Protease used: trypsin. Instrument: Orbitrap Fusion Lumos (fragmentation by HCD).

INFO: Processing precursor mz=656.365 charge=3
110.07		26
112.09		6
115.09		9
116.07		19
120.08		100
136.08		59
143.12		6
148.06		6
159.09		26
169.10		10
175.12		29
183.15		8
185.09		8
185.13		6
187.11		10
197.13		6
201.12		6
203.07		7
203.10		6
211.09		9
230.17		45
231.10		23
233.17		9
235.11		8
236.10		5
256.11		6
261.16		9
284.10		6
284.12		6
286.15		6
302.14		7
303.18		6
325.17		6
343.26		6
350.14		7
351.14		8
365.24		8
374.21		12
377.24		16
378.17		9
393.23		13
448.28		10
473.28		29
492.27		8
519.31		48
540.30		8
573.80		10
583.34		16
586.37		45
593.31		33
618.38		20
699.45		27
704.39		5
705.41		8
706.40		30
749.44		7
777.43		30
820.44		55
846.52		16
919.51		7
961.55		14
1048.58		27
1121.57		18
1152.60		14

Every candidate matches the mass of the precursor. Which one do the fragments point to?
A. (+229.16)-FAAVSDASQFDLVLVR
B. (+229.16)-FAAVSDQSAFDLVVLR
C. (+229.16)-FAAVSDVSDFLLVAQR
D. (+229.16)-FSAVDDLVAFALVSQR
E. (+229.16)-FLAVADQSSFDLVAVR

Candidate C. How many b and y ions match? 7 for A, 7 for B, 17 for C, 4 for D and 4 for E.

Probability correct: 99%
Peak identities:
  175.12 y1
  303.18 y2
  374.21 y3
  473.28 y4
  586.37 y5
  699.45 y6
  846.52 y7
  961.55 y8
  1048.58 y9
  377.24 b1
  448.28 b2
  519.31 b3
  618.38 b4
  705.41 b5
  820.44 b6
  919.51 b7
  1121.57 b9
  286.15 y2-NH3
  169.10 internal-VS-H2O
  187.11 internal-VS
  203.07 internal-SD
  233.17 internal-FL-CO
  261.16 internal-FL
  284.12 internal-VSD-H2O
  302.14 internal-VSD
  350.14 internal-SDF
  112.09 Imm-R-NH3
  120.08 Imm-F
  230.17 whole tag